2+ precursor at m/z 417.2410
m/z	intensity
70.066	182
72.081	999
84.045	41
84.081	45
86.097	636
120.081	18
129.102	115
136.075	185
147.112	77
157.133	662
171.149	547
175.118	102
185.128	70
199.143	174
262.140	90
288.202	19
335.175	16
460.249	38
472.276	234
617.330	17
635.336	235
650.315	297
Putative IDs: {"VVYPLDK": "98%"}
PTMs: none
Calculated monoisotopic mass: 832.4695 Da
Error: -2.4 ppm
Matched intensity: 74%
Protein: Peptidase C39 family protein (PP_2447, Q88K45)
Location: 123-129
Species: Pseudomonas putida
Measured neutral mass: 832.467 Da
Residues the ladder does not order: P4-L5
Annotated peaks: 70.066: P immonium, 72.081: V immonium, 84.081: K-NH3 immonium, 86.097: L/I immonium, 129.102: y(1)-H2O, 136.075: Y immonium, 147.112: y(1), 171.149: a(2), 199.143: b(2), 262.140: y(2), 472.276: y(4), 617.330: y(5)-H2O, 635.336: y(5)

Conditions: The sample comes from Pseudomonas putida KT2440. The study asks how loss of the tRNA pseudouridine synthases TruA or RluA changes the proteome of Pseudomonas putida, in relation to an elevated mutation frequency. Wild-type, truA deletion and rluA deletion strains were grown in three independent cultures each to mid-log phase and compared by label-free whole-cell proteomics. The protease here was trypsin. Run on LTQ Orbitrap XL.